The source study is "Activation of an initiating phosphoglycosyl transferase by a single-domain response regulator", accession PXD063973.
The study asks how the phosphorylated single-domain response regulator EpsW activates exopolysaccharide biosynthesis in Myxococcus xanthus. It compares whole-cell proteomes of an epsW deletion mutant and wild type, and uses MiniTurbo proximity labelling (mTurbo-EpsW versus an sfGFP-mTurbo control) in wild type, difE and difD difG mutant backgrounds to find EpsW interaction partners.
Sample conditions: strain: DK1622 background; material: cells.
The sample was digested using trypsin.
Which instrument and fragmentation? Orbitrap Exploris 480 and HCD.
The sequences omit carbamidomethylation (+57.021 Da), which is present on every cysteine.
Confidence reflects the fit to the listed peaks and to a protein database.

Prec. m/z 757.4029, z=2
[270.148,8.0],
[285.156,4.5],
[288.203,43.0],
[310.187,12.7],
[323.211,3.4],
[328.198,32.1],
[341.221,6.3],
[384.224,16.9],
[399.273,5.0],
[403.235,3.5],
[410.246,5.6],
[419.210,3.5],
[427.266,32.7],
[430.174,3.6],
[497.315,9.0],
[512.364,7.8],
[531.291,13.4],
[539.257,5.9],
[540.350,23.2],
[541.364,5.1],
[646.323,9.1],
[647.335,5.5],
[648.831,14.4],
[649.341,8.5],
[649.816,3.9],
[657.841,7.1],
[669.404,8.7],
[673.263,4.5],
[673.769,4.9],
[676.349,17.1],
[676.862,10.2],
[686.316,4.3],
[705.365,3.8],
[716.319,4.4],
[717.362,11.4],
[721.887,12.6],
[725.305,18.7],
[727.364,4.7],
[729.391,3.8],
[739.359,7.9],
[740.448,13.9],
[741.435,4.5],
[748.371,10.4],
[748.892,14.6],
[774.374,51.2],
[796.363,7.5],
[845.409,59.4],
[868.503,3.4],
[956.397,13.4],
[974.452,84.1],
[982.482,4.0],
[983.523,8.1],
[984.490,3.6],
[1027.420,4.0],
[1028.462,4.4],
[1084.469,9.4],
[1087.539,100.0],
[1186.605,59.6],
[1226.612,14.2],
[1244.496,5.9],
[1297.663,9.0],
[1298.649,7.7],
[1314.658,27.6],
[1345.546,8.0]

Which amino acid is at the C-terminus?
The residue is arginine (R).

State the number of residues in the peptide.
A total of 14 residues.

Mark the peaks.
288.20 (y2), 310.19 (b3-H2O), 328.20 (b3), 341.22 (int. QVI), 399.27 (a4), 403.24 (y3), 410.25 (b4-NH3), 427.27 (b4), 531.29 (y4), 540.35 (b5), 646.32 (y5), 648.83 (y12-H2O++), 657.84 (y12++), 669.40 (b6), 717.36 (y6), 721.89 (y13++), 748.89 (precursor-NH3++), 774.37 (y7), 845.41 (y8), 868.50 (b9), 974.45 (y9), 983.52 (b10), 1087.54 (y10), 1186.61 (y11), 1226.61 (b12), 1297.66 (y12-NH3), 1314.66 (y12)

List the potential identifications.
AKQVIEAGADQDLR
Est. probability: 0.99